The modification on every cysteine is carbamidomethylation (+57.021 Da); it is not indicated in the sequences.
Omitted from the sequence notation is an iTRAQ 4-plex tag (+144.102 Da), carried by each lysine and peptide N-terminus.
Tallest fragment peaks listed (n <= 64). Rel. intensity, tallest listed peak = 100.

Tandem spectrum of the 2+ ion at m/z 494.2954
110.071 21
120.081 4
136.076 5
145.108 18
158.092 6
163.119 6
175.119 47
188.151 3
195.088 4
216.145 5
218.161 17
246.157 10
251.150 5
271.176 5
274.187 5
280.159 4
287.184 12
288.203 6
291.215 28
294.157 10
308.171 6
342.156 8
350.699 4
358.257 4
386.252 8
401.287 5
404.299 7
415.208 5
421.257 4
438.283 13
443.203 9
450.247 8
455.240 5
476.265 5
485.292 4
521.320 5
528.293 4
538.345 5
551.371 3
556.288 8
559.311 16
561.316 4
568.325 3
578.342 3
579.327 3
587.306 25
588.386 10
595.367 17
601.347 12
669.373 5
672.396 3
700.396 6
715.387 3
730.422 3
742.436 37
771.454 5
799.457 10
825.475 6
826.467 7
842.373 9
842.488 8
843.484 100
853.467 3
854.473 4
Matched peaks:
H immonium 110.071
F immonium 120.081
cleaved tag 145.108
y1-17 158.092
y1 175.119
a1 218.161
b1 246.157
y2-17 271.176
y2 288.203
b4^2 294.157
int. GHL 308.171
int. FGH 342.156
b5^2 350.699
y3 401.287
int. GHLL 421.257
b3 450.247
int. FGHL 455.240
precursor-18^2 485.292
y4-17 521.320
y4 538.345
a4 559.311
y5-17 578.342
b4 587.306
y5 595.367
a5 672.396
b5 700.396
y6 742.436
Ranked matches:
1. TFGHLLR (0.99)
PTMs: only the fixed ones
Formula: C43[13C]3H74N13[15N]O10
Precursor error: -2.1 ppm
Bond coverage: 6 of 6
Taxon: Mus musculus
Neutral mass: 986.576 Da
Residues whose order the peaks leave open: none

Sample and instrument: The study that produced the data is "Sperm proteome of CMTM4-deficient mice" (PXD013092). The sample was sourced from Mus musculus. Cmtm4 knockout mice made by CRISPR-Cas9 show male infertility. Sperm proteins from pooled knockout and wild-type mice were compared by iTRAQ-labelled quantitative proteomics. Experimental condition: material: sperm; itraq mix: Cmtm4 knockout and wild type. Digest: trypsin. Instrument: Q Exactive.